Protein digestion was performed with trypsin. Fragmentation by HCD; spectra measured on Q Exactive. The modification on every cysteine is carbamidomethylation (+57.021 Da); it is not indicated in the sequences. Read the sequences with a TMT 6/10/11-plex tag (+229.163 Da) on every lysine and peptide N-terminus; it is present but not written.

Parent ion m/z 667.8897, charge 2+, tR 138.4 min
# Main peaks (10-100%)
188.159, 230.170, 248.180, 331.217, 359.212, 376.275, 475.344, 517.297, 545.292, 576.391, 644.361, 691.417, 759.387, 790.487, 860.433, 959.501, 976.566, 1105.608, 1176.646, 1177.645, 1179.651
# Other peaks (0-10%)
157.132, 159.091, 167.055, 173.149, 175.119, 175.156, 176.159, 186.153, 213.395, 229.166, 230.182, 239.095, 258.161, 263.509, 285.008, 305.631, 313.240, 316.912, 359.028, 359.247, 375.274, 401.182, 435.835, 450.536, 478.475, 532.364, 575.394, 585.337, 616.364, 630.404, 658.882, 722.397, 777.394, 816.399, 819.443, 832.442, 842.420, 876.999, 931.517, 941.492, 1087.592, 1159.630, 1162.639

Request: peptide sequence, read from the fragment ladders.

The precursor at m/z 667.8897 with charge 2+ has a neutral mass of 1333.765 Da.

y ladder (C-terminus first), start = water + proton (19.018):
y1 376.275: +357.257 = K(+229.16)
y2 475.344: +99.069 = V
y3 576.391: +101.047 = T
y4 691.417: +115.026 = D
y5 790.487: +99.070 = V
y6 976.566: +186.079 = W
Between the last y ion and the whole peptide (MH+): 358.21 = E with the terminal +229.16

From a start of one proton (1.007), the b ions read from the N-terminal end:
b1 359.212: +358.205 = E with the terminal +229.16
b2 545.292: +186.080 = W
b3 644.361: +99.069 = V
b4 759.387: +115.026 = D
b5 860.433: +101.046 = T
b6 959.501: +99.068 = V
From the last b ion to the whole peptide (MH+ - H2O): 357.26 = K(+229.16)

Matched to EWVDTVK, 1333.765 Da calc.

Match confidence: secure
Assignments:
| m/z | ion |
|---|---|
| 230.17 | tag ion |
| 359.21 | b1 |
| 376.28 | y1 |
| 759.39 | b4 |
| 576.39 | y3 |
| 545.29 | b2 |
| 331.22 | a1 |
| 691.42 | y4 |
| 976.57 | y6 |
| 860.43 | b5 |
| 644.36 | b3 |
| 475.34 | y2 |
| 517.30 | a2 |
| 790.49 | y5 |
| 959.50 | b6 |
| 616.36 | a3 |
| 658.88 | prec-H2O^2+ |
| 941.49 | b6-H2O |
| 159.09 | imm W |
| 401.18 | internal WVD |
| 359.25 | y1-NH3 |
| 842.42 | b5-H2O |
| 832.44 | a5 |